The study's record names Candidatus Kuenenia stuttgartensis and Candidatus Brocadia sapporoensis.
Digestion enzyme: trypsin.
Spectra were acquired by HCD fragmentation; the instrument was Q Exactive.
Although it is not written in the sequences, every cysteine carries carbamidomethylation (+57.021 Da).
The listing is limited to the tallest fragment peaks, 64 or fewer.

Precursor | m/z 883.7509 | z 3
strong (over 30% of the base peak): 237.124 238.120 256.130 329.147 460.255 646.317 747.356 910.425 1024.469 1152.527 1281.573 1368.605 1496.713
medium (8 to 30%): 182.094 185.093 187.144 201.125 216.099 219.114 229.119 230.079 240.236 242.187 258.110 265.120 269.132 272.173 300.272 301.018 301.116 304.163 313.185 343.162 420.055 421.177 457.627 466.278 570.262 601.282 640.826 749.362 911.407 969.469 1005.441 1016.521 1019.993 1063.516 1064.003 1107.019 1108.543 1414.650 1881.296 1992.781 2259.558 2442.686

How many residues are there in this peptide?
The peptide has 25 residues.

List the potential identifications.
ATTYSSTVNDIKSEGANYTGEGVER (99%)

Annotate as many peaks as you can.
1368.605 y(13) | 256.130 b(3)-H2O | 1152.527 y(11) | 237.124 int. TY-CO | 747.356 y(7) | 910.425 y(8) | 646.317 y(6) | 1024.469 y(9) | 1281.573 y(12) | 460.255 y(4) | 1496.713 y(14) | 329.147 int. VND | 343.162 int. NDI | 201.125 int. TV | 1107.019 y(21)++ | 230.079 int. ND | 229.119 int. DI | 258.110 int. EGA | 749.362 b(14)++ | 969.469 y(18)++ | 304.163 y(2) | 1063.516 y(20)++ | 265.120 int. TY | 1019.993 y(19)++ | 911.407 y(17)-NH3++ | 242.187 int. IK

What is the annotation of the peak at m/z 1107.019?
m/z 1107.019 is identified as y(21)++, representing the last 21 residues (SSTVNDIKSEGANYTGEGVER), charge 2+.

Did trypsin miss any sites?
Yes, 1; the enzyme did not cut after K12.

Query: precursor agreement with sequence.
The computed m/z is 883.7473; the error is therefore +4.0 ppm.